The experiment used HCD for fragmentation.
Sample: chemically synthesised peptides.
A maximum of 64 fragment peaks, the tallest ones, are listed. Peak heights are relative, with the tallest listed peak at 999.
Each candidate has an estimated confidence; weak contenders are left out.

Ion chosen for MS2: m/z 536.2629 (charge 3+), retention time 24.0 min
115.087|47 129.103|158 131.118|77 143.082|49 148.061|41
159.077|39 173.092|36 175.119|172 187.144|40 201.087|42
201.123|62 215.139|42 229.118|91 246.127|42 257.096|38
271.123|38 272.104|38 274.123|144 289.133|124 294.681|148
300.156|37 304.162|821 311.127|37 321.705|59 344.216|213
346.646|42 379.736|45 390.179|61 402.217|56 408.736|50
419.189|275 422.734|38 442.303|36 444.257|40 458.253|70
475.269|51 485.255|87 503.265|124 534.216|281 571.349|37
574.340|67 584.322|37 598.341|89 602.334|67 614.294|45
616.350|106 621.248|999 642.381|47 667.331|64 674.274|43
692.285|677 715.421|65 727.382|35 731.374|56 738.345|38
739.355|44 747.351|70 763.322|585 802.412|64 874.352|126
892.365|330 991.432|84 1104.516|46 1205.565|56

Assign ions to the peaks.
  115.087 internal AA-CO
  143.082 internal AA
  159.077 internal AS
  173.092 internal EA-CO
  175.119 y1+
  187.144 internal TI-CO
  201.087 internal EA
  201.123 internal VE-CO
  215.139 internal TI
  229.118 internal VE
  246.127 a2+
  274.123 b2+
  289.133 internal C(cam)K
  300.156 internal VEA
  304.162 y2+
  311.127 y5++
  346.646 y6++
  390.179 internal C(cam)KT
  402.217 b3+
  419.189 y3+
  422.734 b7++
  442.303 internal KTIV
  458.253 b8++
  475.269 a4+
  485.255 b4-H2O+
  503.265 b4+
  534.216 y4+
  598.341 b5-H2O+
  616.350 b5+
  621.248 y5+
  667.331 y12++
  674.274 y6-H2O+
  692.285 y6+
  715.421 b6+
  738.345 y13-H2O++
  747.351 y13++
  763.322 y7+
  874.352 y8-H2O+
  892.365 y8+
  991.432 y9+
  1104.516 y10+
  1205.565 y11+

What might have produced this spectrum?
- IC(cam)KTIVEAASDDER (confidence 99%)

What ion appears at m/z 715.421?
The peak at m/z 715.421 is assigned to b6+, which represents the first 6 residues (ICKTIV), charge 1+.

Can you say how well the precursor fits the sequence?
We calculate m/z 536.2629, so the error is 0.0 ppm.

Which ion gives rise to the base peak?
The ion observed at m/z 621.248 is y5+. It represents the last 5 residues (SDDER), charge 1+.